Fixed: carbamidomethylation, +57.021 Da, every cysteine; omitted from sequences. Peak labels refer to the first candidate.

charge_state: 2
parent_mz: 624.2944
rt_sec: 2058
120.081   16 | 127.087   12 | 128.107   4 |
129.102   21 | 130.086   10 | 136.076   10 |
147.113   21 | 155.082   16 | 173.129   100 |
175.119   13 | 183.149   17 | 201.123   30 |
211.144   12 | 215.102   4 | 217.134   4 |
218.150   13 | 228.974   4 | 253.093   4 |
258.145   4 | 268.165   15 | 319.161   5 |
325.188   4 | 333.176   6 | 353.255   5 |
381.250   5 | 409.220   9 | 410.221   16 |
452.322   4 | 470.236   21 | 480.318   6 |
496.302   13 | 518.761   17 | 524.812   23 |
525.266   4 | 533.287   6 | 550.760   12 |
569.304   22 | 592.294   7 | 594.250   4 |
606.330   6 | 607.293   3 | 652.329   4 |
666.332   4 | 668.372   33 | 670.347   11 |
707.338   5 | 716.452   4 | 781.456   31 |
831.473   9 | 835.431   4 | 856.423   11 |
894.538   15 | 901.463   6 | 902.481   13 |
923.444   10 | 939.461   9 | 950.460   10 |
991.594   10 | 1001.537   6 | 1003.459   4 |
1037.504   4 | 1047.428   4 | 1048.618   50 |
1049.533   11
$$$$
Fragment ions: 518.761 = y8-64^2+, 120.081 = imm(F), 175.119 = y1, 550.760 = y8^2+, 856.423 = y6, 670.347 = y5, 939.461 = y7-64, 592.294 = p-64^2+, 533.287 = y4, 1003.459 = y7, 217.134 = a2
First choice: FPM[+15.9949]WHQMVR
Probability correct: 0.90
Monoisotopic mass: 1246.5740 Da; Matched intensity: 14%; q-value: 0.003; Measured neutral mass: 1246.574 Da; Residues the ladder does not order: Q6-V8

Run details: Recorded for this sample: organism: Metallosphaera javensis and Candidatus Micrarchaeota ARM-1; material: whole cells; treatment: co-culture with symbiont ARM-1. The digestion used trypsin. These are HCD spectra acquired on Orbitrap Exploris 480.